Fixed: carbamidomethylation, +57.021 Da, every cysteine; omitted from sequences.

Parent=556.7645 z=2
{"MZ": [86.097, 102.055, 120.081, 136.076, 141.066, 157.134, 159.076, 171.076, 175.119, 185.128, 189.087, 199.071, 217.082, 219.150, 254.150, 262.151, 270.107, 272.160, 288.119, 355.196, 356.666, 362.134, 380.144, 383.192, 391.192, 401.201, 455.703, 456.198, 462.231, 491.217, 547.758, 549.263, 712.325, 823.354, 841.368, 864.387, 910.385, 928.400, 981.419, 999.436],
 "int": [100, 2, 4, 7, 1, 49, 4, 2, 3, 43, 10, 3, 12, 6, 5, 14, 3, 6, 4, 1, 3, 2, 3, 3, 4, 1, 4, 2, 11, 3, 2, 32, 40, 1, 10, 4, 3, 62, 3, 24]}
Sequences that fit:
1. IASEYSAESR | 99%
Modifications: none | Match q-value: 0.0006 | Precursor neutral mass: 1111.514 Da | Residues whose order the peaks leave open: none
Peak assignments: 86.10 (L/I immonium), 928.40 (y8), 157.13 (a2), 185.13 (b2), 712.33 (y6), 549.26 (y5), 999.44 (y9), 262.15 (y2), 217.08 (internal SE), 462.23 (y4), 189.09 (internal SE-CO), 841.37 (y7), 136.08 (Y immonium), 272.16 (b3), 254.15 (b3-H2O), 159.08 (internal AS), 455.70 (y8-H2O²⁺), 391.19 (y3), 288.12 (internal ASE), 175.12 (y1), 270.11 (internal ASE-H2O), 383.19 (b4-H2O), 491.22 (y9-H2O²⁺), 981.42 (y9-H2O), 199.07 (internal SE-H2O), 356.67 (y6²⁺), 380.14 (internal SEY), 910.39 (y8-H2O), 547.76 (precursor-H2O²⁺), 362.13 (internal SEY-H2O), 102.06 (E immonium), 401.20 (b4), 141.07 (internal AS-H2O), 823.35 (y7-H2O)

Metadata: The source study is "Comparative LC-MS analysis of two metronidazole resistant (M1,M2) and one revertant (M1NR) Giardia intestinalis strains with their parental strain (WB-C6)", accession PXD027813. Sampled organism(s): Giardia lamblia ATCC 50803. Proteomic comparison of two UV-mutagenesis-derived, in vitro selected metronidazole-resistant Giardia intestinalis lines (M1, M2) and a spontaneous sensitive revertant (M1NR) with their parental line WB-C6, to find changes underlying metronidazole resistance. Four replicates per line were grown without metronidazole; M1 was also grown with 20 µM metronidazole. Experimental condition: material: trophozoite cells; medium: TYI-S-33; strain: WB-C6; genotype: parental, metronidazole sensitive. The sample was digested using trypsin. Instrument used: Q Exactive Plus. Fragmentation used: HCD.